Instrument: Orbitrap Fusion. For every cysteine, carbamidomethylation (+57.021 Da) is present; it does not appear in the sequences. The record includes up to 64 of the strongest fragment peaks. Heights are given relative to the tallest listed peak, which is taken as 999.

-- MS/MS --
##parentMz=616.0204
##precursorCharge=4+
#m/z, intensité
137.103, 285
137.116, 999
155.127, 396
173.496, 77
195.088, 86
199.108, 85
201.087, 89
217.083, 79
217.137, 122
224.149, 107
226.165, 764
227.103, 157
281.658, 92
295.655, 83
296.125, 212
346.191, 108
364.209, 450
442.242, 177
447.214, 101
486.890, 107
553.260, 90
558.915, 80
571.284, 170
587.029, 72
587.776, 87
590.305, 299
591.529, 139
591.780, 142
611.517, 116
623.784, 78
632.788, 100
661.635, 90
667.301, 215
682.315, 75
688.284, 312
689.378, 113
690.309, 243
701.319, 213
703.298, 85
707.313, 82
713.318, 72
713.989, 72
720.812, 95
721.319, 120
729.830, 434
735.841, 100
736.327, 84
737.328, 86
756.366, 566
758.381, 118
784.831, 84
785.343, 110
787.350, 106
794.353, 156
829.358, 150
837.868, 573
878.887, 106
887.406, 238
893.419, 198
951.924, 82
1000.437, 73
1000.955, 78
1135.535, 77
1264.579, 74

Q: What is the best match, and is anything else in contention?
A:
1. K(+8)SAS(ph)PEVSEGHENQHGQESEAK(+8)	90%
2. K(+8)S(ph)ASPEVSEGHENQHGQESEAK(+8)	5%

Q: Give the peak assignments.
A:
137.116 → y1-H2O
226.165 → y2
837.868 → y15 2+
756.366 → y7
364.209 → b4-H3PO4
729.830 → y13 2+
155.127 → y1
688.284 → b6
590.305 → b6-H3PO4
887.406 → y16 2+
667.301 → y18 3+
701.319 → y12 2+
893.419 → y8
442.242 → y4
571.284 → y5
227.103 → int(PE)
794.353 → y14 2+
829.358 → y15-NH3 2+
591.780 → parent-H3PO4 4+ 13C
591.529 → parent-H3PO4 4+
721.319 → y13-NH3 2+
611.517 → parent-H2O 4+
689.378 → b7-H3PO4
785.343 → y14-H2O 2+
224.149 → b2
486.890 → y13 3+
878.887 → y16-NH3 2+
787.350 → b7
447.214 → y8 2+
735.841 → b14-H3PO4 2+
632.788 → y11 2+
720.812 → b13 2+
201.087 → int(EA)
195.088 → int(GH)
199.108 → int(PE-CO)
784.831 → b14 2+
295.655 → b6-H3PO4 2+
951.924 → y17 2+
558.915 → y15 3+
217.083 → int(SE)
623.784 → y11-H2O 2+
1000.955 → y18 2+ 13C
1135.535 → y10
682.315 → y6-NH3
1264.579 → y11
1000.437 → y18 2+